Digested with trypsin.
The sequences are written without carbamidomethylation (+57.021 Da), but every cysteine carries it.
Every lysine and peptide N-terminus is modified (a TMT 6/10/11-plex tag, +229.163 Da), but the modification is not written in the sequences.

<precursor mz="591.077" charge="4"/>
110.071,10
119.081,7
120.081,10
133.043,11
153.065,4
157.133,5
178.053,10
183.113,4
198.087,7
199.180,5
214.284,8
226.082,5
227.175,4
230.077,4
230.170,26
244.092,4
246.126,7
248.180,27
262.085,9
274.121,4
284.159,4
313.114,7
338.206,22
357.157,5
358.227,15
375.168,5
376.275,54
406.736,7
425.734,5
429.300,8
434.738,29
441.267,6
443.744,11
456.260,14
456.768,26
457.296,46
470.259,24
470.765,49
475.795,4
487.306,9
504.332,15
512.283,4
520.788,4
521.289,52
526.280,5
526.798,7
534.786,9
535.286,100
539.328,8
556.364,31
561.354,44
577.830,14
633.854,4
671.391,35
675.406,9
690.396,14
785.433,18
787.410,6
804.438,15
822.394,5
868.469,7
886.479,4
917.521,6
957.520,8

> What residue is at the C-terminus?
Lysine [K].

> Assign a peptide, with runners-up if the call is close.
{"GAVVDNTALLTCLNEGQK": 0.99}

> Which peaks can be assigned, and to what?
y1 = 376.275 | b3 = 457.296 | y3 = 561.354 | b5 = 671.391 | b4 = 556.364 | whole tag = 230.170 | b6 = 785.433 | y5 = 804.438 | y2 = 504.332 | b2 = 358.227 | y4 = 690.396 | imm. C(cam) = 133.043 | y2-NH3 = 487.306 | b8 = 957.520 | a3 = 429.300 | b7-H2O = 868.469 | y6 = 917.521 | y5-NH3 = 787.410 | int(LTC-H2O) = 357.157 | int(LTC) = 375.168 | b7 = 886.479